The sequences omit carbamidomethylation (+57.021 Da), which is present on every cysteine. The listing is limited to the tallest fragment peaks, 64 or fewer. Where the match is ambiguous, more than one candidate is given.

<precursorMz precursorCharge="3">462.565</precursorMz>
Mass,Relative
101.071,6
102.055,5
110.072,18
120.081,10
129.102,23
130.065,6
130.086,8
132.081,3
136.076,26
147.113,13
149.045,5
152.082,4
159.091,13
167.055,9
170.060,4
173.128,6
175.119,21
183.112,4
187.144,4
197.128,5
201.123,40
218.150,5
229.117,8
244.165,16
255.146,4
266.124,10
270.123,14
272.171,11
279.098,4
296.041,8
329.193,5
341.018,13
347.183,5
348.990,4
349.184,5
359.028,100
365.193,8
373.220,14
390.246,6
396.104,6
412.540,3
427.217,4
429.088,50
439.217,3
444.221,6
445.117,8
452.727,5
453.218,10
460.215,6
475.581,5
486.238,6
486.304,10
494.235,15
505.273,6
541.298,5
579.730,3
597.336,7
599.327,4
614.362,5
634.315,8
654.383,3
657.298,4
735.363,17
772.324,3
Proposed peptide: HQVEYDQLTPR - 99%
Formula: C60H92N18O20 | Theoretical neutral mass: 1384.6735 Da | Intensity explained: 25% | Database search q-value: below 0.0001 | Protein: Harmonin (Ush1c, Q9ES64) | Position in protein: 70-80 | Taxon: Mus musculus | Stretches of unproven order: H1-Q2
Fragment ions:
175.12: y_1
272.17: y_2
373.22: y_3
486.30: y_4
614.36: y_5
266.12: b_2
365.19: b_3
494.24: b_4
657.30: b_5
772.32: b_6
255.15: y_2-NH3
597.34: y_5-NH3
347.18: b_3-H2O
101.07: immonium Q
102.06: immonium E
110.07: immonium H
136.08: immonium Y

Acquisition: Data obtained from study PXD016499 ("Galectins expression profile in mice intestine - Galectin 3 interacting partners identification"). The sample material stems from Mus musculus. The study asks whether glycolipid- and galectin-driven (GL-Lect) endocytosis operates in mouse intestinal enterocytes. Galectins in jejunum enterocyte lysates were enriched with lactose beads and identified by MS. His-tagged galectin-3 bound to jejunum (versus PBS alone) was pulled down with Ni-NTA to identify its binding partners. Recorded for this sample: strain: C57BL/6; material: jejunum enterocytes. The digesting enzyme was trypsin. The method of fragmentation was HCD.